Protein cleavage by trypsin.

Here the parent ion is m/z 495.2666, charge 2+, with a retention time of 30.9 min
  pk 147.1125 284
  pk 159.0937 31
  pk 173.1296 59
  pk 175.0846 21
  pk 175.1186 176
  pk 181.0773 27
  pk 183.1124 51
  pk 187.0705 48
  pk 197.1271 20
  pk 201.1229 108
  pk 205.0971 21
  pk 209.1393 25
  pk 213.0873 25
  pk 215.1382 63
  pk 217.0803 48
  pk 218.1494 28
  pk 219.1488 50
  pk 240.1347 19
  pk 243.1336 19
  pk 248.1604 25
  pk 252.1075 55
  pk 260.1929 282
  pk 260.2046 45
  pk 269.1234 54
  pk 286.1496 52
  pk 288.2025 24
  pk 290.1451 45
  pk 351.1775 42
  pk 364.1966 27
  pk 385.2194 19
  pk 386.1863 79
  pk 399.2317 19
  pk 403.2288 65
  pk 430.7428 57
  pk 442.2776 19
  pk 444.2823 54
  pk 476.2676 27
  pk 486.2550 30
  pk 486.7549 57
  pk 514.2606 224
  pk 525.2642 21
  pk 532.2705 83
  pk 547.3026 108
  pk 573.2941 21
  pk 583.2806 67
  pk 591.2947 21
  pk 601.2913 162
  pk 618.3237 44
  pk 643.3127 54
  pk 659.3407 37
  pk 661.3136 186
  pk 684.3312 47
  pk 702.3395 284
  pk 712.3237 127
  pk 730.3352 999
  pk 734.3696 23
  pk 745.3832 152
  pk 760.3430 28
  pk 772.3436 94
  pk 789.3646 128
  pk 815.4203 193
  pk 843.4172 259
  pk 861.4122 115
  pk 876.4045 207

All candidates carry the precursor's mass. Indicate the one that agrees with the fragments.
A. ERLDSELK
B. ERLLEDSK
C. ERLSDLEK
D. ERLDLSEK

Best fit: A
Matched b and y ion counts: 11 for A, 6 for B, 7 for C and 8 for D.

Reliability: confident
Labelled peaks: 147.11 = y1, 260.19 = y2, 476.27 = y4, 591.29 = y5, 430.74 = y7^2+, 286.15 = b2, 399.23 = b3, 514.26 = b4, 601.29 = b5, 730.34 = b6, 843.42 = b7, 573.29 = y5-H2O, 269.12 = b2-NH3, 583.28 = b5-H2O, 712.32 = b6-H2O, 702.34 = a6, 815.42 = a7, 486.26 = precursor-H2O^2+, 486.75 = precursor-NH3^2+, 215.14 = internal EL-CO, 217.08 = internal SE, 243.13 = internal EL, 385.22 = internal RLD
Looks chimeric with: LSQEEIDR (2+, m/z 495.25): 175.12 = y1, 201.12 = b2, 290.15 = y2, 403.23 = y3, 532.27 = y4, 661.31 = y5, 789.36 = y6, 876.40 = y7